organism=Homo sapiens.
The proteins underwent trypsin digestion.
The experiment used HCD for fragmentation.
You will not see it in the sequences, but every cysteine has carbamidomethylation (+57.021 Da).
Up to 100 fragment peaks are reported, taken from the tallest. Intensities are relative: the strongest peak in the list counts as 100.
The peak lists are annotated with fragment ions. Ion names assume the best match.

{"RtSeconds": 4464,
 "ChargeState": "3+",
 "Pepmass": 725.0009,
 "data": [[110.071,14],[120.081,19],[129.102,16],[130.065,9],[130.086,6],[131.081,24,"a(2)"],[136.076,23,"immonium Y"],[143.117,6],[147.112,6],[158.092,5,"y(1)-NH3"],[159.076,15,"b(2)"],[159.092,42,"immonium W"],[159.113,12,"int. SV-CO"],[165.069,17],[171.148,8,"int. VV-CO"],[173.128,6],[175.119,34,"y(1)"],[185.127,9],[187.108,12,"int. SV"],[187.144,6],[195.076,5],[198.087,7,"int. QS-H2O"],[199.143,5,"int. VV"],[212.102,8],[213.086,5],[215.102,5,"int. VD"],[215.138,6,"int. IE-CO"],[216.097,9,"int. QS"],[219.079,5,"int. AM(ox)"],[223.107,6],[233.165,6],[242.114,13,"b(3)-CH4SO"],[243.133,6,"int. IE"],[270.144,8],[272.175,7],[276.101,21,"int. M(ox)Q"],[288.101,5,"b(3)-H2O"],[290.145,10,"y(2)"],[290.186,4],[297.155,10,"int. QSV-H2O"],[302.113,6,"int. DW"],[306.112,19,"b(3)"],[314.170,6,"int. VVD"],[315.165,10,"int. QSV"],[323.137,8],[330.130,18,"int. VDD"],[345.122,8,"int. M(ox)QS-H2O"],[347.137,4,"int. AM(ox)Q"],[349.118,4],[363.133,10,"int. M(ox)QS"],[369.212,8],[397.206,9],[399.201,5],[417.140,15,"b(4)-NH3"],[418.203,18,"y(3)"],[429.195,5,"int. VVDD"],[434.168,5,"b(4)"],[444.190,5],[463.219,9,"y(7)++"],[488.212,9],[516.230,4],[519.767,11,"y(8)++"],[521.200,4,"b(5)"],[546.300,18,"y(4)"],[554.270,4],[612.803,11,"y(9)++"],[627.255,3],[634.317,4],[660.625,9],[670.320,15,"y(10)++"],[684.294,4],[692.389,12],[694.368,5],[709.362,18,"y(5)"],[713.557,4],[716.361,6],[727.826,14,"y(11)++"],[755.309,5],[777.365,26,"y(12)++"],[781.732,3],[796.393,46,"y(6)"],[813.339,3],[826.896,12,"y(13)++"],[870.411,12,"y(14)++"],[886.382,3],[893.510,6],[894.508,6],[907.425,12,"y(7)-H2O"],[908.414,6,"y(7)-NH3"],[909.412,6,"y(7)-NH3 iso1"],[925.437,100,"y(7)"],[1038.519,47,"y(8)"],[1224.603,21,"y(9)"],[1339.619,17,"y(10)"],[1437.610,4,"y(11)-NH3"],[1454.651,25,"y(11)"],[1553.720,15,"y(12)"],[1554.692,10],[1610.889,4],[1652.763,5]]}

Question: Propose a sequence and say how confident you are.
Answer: SAM(ox)QSVVDDWIESYKQDR
Certainty: confident
Close rivals: nothing close

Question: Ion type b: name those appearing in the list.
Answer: b2, b3, b4 and b5.

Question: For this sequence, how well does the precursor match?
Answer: +0.7 ppm, based on a calculated m/z of 725.0004.

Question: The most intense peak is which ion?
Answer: That's y(7) at m/z 925.437, in other words the last 7 residues (ESYKQDR), charge 1+.

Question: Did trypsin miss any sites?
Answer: 1 altogether: after K15.